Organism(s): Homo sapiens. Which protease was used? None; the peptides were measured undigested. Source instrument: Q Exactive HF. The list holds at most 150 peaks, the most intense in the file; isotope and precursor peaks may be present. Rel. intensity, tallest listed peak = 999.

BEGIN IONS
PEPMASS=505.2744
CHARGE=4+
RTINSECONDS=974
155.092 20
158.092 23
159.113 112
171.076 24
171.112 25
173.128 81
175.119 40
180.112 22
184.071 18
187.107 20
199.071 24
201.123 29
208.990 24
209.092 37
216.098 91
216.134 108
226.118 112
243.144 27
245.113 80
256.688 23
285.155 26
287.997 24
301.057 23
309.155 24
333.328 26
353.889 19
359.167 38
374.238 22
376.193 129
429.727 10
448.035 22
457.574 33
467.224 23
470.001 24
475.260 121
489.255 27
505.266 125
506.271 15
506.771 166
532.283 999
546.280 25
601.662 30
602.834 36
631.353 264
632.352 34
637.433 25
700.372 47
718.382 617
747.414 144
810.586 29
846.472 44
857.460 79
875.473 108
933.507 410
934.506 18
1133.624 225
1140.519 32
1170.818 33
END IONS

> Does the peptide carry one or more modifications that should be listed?
No, there is none to report.

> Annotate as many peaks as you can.
175.119 [y1], 376.193 [y3], 475.260 [y4], 532.283 [y5], 631.353 [y6], 718.382 [y7], 846.472 [y8], 933.507 [y9], 1133.624 [y11], 602.834 [y12++], 601.662 [y17+++], 216.098 [b2], 700.372 [b6], 158.092 [y1-NH3], 359.167 [y3-NH3], 199.071 [b2-NH3], 285.155 [b5-NH3++], 159.113 [internal SV-CO], 173.128 [internal SL-CO], 187.107 [internal SV], 201.123 [internal SL], 216.134 [internal SK], 243.144 [internal NK], 632.352 [y6 isotope], 934.506 [y9 isotope]

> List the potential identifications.
  TNKNKNNASLSKSVGVSNR (confidence 0.99)

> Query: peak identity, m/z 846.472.
What appears at m/z 846.472 is y8, namely the last 8 residues (KSVGVSNR), charge 1+.

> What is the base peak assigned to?
At m/z 532.283 the ion is y5, which denotes the last 5 residues (GVSNR), charge 1+.